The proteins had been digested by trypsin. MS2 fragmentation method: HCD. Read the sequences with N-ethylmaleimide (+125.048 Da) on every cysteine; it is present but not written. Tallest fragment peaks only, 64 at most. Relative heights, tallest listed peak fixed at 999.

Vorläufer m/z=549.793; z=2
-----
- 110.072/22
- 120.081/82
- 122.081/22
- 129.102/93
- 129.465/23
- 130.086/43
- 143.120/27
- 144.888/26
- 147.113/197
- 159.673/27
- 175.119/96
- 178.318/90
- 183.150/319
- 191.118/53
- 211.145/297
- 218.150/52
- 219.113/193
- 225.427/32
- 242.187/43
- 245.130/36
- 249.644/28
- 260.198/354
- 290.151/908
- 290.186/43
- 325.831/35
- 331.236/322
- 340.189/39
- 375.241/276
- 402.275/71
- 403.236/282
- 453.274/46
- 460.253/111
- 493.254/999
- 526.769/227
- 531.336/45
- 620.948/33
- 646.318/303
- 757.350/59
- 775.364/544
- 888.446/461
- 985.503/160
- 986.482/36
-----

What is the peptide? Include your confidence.
LPIEGEGIDR, 99%

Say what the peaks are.
y_9++ at 493.25, y_2 at 290.15, y_7 at 775.36, y_8 at 888.45, a_2 at 183.15, y_6 at 646.32, b_2 at 211.15, y_3 at 403.24, y_9 at 985.50, y_4 at 460.25, y_1 at 175.12, y_7-H2O at 757.35, b_4 at 453.27, PIE internal at 340.19

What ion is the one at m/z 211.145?
m/z 211.145: b_2, the first 2 residues (LP), charge 1+.

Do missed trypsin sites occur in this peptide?
None.

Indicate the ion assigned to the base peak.
The signal at m/z 493.254 corresponds to y_9++, namely the last 9 residues (PIEGEGIDR), charge 2+.

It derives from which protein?
RHTO0S02e15984g1_1 (RHTO0S_02e15984g, A0A061AK74, Rhodotorula toruloides), residues 424 to 433 (other genes whose proteins hold it: 1).